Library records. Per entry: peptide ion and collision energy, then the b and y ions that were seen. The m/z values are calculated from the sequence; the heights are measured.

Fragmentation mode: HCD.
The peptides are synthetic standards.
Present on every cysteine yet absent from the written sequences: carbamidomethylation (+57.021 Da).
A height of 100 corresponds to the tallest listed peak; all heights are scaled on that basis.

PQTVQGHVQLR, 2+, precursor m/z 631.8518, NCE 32
-----
pico 175.119 intens. 15 [y1]
pico 226.119 intens. 97 [b2]
pico 288.203 intens. 5 [y2]
pico 327.166 intens. 32 [b3]
pico 416.262 intens. 9 [y3]
pico 419.238 intens. 2 [y7^2]
pico 426.235 intens. 8 [b4]
pico 468.772 intens. 3 [y8^2]
pico 515.330 intens. 11 [y4]
pico 519.296 intens. 15 [y9^2]
pico 554.293 intens. 2 [b5]
pico 583.325 intens. 5 [y10^2]
pico 652.389 intens. 19 [y5]
pico 709.410 intens. 58 [y6]
pico 748.374 intens. 3 [b7]
pico 837.469 intens. 68 [y7]
pico 936.537 intens. 44 [y8]
pico 1037.585 intens. 100 [y9]
pico 1165.644 intens. 13 [y10]
-----

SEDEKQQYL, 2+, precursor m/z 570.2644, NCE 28
-----
pico 132.102 intens. 28 [y1]
pico 217.082 intens. 79 [b2]
pico 295.165 intens. 51 [y2]
pico 332.109 intens. 19 [b3]
pico 359.156 intens. 3 [b6^2]
pico 423.185 intens. 17 [b7^2]
pico 461.151 intens. 10 [b4]
pico 462.227 intens. 1 [y7^2]
pico 504.717 intens. 10 [b8^2]
pico 551.282 intens. 3 [y4]
pico 589.246 intens. 8 [b5]
pico 679.377 intens. 18 [y5]
pico 717.305 intens. 24 [b6]
pico 808.420 intens. 13 [y6]
pico 845.364 intens. 100 [b7]
pico 923.447 intens. 72 [y7]
pico 1008.427 intens. 22 [b8]
-----

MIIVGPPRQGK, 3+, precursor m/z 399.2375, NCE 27
-----
pico 147.113 intens. 4 [y1]
pico 204.134 intens. 1 [y2]
pico 245.132 intens. 27 [b2]
pico 341.703 intens. 37 [y6^2]
pico 358.216 intens. 4 [b3]
pico 370.214 intens. 91 [y7^2]
pico 419.748 intens. 68 [y8^2]
pico 476.290 intens. 64 [y9^2]
pico 488.294 intens. 2 [y4]
pico 532.832 intens. 17 [y10^2]
pico 585.347 intens. 21 [y5]
pico 682.399 intens. 19 [y6]
pico 739.421 intens. 100 [y7]
pico 838.489 intens. 26 [y8]
-----

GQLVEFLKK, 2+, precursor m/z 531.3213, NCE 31
-----
pico 147.113 intens. 11 [y1]
pico 186.087 intens. 100 [b2]
pico 275.208 intens. 17 [y2]
pico 299.171 intens. 33 [b3]
pico 382.239 intens. 2 [y6^2]
pico 388.292 intens. 8 [y3]
pico 398.240 intens. 2 [b4]
pico 438.781 intens. 13 [y7^2]
pico 535.360 intens. 18 [y4]
pico 664.403 intens. 48 [y5]
pico 674.351 intens. 1 [b6]
pico 763.471 intens. 75 [y6]
pico 787.435 intens. 1 [b7]
pico 876.555 intens. 86 [y7]
-----

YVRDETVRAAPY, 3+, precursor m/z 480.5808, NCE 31
-----
pico 182.081 intens. 5 [y1]
pico 279.134 intens. 14 [y2]
pico 510.267 intens. 8 [b8^2]
pico 534.267 intens. 1 [b4]
pico 545.786 intens. 18 [b9^2]
pico 577.309 intens. 2 [y5]
pico 581.304 intens. 100 [b10^2]
pico 589.302 intens. 3 [y10^2]
pico 638.836 intens. 3 [y11^2]
pico 663.310 intens. 1 [b5]
pico 676.378 intens. 1 [y6]
-----

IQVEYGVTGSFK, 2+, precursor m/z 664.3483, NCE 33
-----
pico 147.113 intens. 9 [y1]
pico 242.150 intens. 100 [b2]
pico 294.181 intens. 8 [y2]
pico 341.218 intens. 10 [b3]
pico 381.213 intens. 5 [y3]
pico 438.235 intens. 17 [y4]
pico 539.282 intens. 31 [y5]
pico 543.777 intens. 3 [y10^2]
pico 633.324 intens. 2 [b5]
pico 638.351 intens. 5 [y6]
pico 695.372 intens. 33 [y7]
pico 858.436 intens. 41 [y8]
pico 987.478 intens. 39 [y9]
pico 1086.547 intens. 68 [y10]
pico 1214.605 intens. 4 [y11]
-----

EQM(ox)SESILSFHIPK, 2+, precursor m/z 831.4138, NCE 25
-----
pico 147.113 intens. 9 [y1]
pico 244.166 intens. 100 [y2]
pico 258.108 intens. 12 [b2]
pico 357.250 intens. 18 [y3]
pico 405.144 intens. 4 [b3]
pico 494.309 intens. 12 [y4]
pico 521.308 intens. 3 [y9^2]
pico 641.377 intens. 11 [y5]
pico 702.863 intens. 33 [y12^2]
pico 728.409 intens. 33 [y6]
pico 766.893 intens. 10 [y13^2]
pico 841.493 intens. 40 [y7]
pico 954.577 intens. 17 [y8]
pico 1041.609 intens. 39 [y9]
pico 1170.652 intens. 9 [y10]
pico 1257.684 intens. 24 [y11]
pico 1305.578 intens. 12 [b11]
pico 1404.719 intens. 12 [y12]
pico 1418.662 intens. 33 [b12]
-----

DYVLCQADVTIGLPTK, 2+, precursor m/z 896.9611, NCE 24
-----
pico 279.098 intens. 62 [b2]
pico 345.213 intens. 100 [y3]
pico 378.166 intens. 88 [b3]
pico 491.250 intens. 25 [b4]
pico 515.319 intens. 38 [y5]
pico 651.840 intens. 12 [y12^2]
pico 708.382 intens. 25 [y13^2]
pico 729.451 intens. 25 [y7]
pico 943.546 intens. 38 [y9]
pico 1014.583 intens. 50 [y10]
pico 1064.472 intens. 12 [b9]
pico 1142.642 intens. 50 [y11]
pico 1302.672 intens. 75 [y12]
pico 1415.756 intens. 50 [y13]
-----

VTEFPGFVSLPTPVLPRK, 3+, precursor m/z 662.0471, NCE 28
-----
pico 201.123 intens. 25 [b2]
pico 330.166 intens. 20 [b3]
pico 355.240 intens. 27 [y6^2]
pico 400.267 intens. 10 [y3]
pico 405.763 intens. 2 [y7^2]
pico 454.290 intens. 18 [y8^2]
pico 477.234 intens. 10 [b4]
pico 510.832 intens. 2 [y9^2]
pico 513.351 intens. 7 [y4]
pico 554.348 intens. 2 [y10^2]
pico 603.882 intens. 4 [y11^2]
pico 612.419 intens. 3 [y5]
pico 631.309 intens. 4 [b6]
pico 677.416 intens. 2 [y12^2]
pico 705.927 intens. 4 [y13^2]
pico 709.472 intens. 35 [y6]
pico 754.453 intens. 100 [y14^2]
pico 778.377 intens. 7 [b7]
pico 810.520 intens. 6 [y7]
pico 827.988 intens. 25 [y15^2]
pico 877.445 intens. 5 [b8]
pico 892.509 intens. 18 [y16^2]
pico 907.572 intens. 94 [y8]
pico 943.033 intens. 12 [y17^2]
pico 964.477 intens. 3 [b9]
pico 1020.656 intens. 6 [y9]
pico 1077.562 intens. 2 [b10]
pico 1107.688 intens. 18 [y10]
pico 1206.757 intens. 6 [y11]
pico 1410.847 intens. 2 [y13]
pico 1507.900 intens. 1 [y14]
-----

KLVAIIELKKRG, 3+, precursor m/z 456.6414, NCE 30
-----
pico 232.140 intens. 5 [y2]
pico 242.186 intens. 72 [b2]
pico 244.669 intens. 3 [y4^2]
pico 301.211 intens. 25 [y5^2]
pico 341.255 intens. 73 [b3]
pico 360.235 intens. 19 [y3]
pico 365.732 intens. 5 [y6^2]
pico 412.292 intens. 4 [b4]
pico 422.274 intens. 21 [y7^2]
pico 478.816 intens. 22 [y8^2]
pico 488.330 intens. 25 [y4]
pico 514.335 intens. 58 [y9^2]
pico 525.376 intens. 15 [b5]
pico 563.869 intens. 100 [y10^2]
pico 601.414 intens. 24 [y5]
pico 620.411 intens. 64 [y11^2]
pico 638.460 intens. 5 [b6]
pico 730.457 intens. 34 [y6]
pico 767.503 intens. 5 [b7]
pico 843.541 intens. 28 [y7]
pico 956.625 intens. 7 [y8]
pico 1027.662 intens. 11 [y9]
-----

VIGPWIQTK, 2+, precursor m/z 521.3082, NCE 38
-----
pico 147.113 intens. 44 [y1]
pico 213.160 intens. 51 [b2]
pico 248.160 intens. 26 [y2]
pico 270.181 intens. 8 [b3]
pico 376.219 intens. 41 [y3]
pico 386.721 intens. 40 [y6^2]
pico 415.232 intens. 11 [y7^2]
pico 489.303 intens. 55 [y4]
pico 675.382 intens. 51 [y5]
pico 772.435 intens. 20 [y6]
pico 829.457 intens. 100 [y7]
pico 942.541 intens. 8 [y8]
-----

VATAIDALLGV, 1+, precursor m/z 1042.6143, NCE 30
-----
pico 118.086 intens. 5 [y1]
pico 272.160 intens. 16 [b3]
pico 288.192 intens. 13 [y3]
pico 343.198 intens. 46 [b4]
pico 456.282 intens. 40 [b5]
pico 571.309 intens. 38 [b6]
pico 642.346 intens. 100 [b7]
pico 755.430 intens. 45 [b8]
-----

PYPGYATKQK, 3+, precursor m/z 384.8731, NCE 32
-----
pico 147.113 intens. 28 [y1]
pico 252.661 intens. 6 [y4^2]
pico 261.123 intens. 62 [b2]
pico 275.171 intens. 38 [y2]
pico 288.179 intens. 6 [y5^2]
pico 369.711 intens. 6 [y6^2]
pico 398.222 intens. 11 [y7^2]
pico 403.266 intens. 34 [y3]
pico 415.198 intens. 43 [b4]
pico 446.748 intens. 100 [y8^2]
pico 504.314 intens. 51 [y4]
pico 528.280 intens. 4 [y9^2]
pico 575.351 intens. 55 [y5]
pico 578.261 intens. 9 [b5]
pico 738.414 intens. 34 [y6]
pico 795.436 intens. 87 [y7]
pico 892.489 intens. 11 [y8]
-----